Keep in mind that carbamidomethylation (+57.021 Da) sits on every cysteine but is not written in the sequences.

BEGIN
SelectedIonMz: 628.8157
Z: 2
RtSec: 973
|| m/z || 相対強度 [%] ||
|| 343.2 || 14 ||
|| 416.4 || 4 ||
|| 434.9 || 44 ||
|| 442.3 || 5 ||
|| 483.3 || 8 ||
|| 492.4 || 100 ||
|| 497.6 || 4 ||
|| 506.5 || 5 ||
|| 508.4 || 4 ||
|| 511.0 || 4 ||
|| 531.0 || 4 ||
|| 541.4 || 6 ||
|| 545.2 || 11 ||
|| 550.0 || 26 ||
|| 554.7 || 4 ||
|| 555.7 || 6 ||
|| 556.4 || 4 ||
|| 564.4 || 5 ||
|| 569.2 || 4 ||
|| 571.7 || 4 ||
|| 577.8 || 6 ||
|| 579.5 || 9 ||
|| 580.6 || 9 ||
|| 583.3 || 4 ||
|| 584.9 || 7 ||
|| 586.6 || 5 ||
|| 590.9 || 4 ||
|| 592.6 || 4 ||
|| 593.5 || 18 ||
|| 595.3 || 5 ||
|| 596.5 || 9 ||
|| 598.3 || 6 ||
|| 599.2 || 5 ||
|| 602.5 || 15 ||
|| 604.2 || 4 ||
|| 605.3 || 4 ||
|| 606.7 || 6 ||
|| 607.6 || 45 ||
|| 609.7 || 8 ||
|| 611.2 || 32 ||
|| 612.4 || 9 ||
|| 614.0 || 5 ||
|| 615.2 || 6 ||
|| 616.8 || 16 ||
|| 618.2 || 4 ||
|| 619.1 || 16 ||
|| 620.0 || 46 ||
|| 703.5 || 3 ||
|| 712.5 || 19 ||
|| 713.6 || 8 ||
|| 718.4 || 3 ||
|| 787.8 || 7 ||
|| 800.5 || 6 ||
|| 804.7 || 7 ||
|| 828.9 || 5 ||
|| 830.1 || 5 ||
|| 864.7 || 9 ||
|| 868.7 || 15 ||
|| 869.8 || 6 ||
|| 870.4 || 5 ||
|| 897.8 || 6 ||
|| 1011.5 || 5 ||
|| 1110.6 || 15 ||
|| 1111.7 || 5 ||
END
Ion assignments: 712.5 -> y8+; 868.7 -> y9+; 434.9 -> y9++; 492.4 -> y10++; 550.0 -> y11++; 593.5 -> y12++; 545.2 -> b5+; 1011.5 -> b11+; 1110.6 -> b12+; 343.2 -> y4-NH3+; 598.3 -> y7-NH3+; 483.3 -> y10-H2O++; 620.0 -> p-H2O++; 713.6 -> y8+ isotope; 869.8 -> y9+ isotope; 1111.7 -> b12+ isotope
Proposed peptide: ASN[+0.9840]DRPPGTGGVK (very high, 98%)
Mods: deamidation on N3 | Theoretical neutral mass: 1255.6157 Da | Protein: Adenylosuccinate synthetase isozyme 1 (Adss1, P28650) | Neutral mass: 1255.617 Da | Order not fixed by the main ion series: P6-G11

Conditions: Organism(s): Mus musculus. Soleus muscle proteins, apparently split into soluble and insoluble fractions, tryptic digestion, LC-MS/MS data-dependent acquisition on LTQ Orbitrap Elite; Mascot search against UniProt, 1% FDR; label-free quantification in Progenesis. Digestion protease: trypsin. Which instrument and fragmentation? LTQ Orbitrap Elite and CID. Low-resolution MS/MS; allow 0.5 m/z on fragment masses.